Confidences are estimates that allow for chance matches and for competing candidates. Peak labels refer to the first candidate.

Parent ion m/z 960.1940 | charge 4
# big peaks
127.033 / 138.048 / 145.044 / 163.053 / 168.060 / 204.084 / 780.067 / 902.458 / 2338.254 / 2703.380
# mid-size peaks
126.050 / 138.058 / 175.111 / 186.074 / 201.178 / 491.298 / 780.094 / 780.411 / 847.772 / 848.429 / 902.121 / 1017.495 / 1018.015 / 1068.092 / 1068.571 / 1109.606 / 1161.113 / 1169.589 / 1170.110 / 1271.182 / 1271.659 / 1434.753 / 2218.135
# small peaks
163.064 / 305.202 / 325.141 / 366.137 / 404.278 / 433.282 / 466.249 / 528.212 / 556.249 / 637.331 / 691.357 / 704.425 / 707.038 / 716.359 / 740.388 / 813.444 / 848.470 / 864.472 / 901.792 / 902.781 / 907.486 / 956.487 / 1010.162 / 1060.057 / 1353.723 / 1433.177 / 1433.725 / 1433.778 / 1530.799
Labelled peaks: 466.249: y4+; 691.357: y6+; 902.458: y8+; 637.331: y12++; 716.359: y14++; 1530.799: y15+; 491.298: b1+; 1169.589: y11-NH3+; 138.058: HexNAc fragment oxonium; 186.074: HexNAc-H2O oxonium; 366.137: HexHexNAc oxonium; 780.067: Y1+++; 847.772: Y2+++; 901.792: Y3+++; 902.121: Y3+++ isotope
Candidates:
1) (itraq8)-WNVSASGARPNPQGSFR with an N-glycan of about 1703 Da, composition not settled, probability 0.90
Measured neutral mass: 3836.747 Da

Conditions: Source organism: Arachis hypogaea. Sample conditions: run type: fraction series; material: shell; extract: high-pH reversed-phase peptide fraction; itraq channels: mixed treatment conditions. The sample was digested using trypsin. MS/MS acquired on TripleTOF 5600.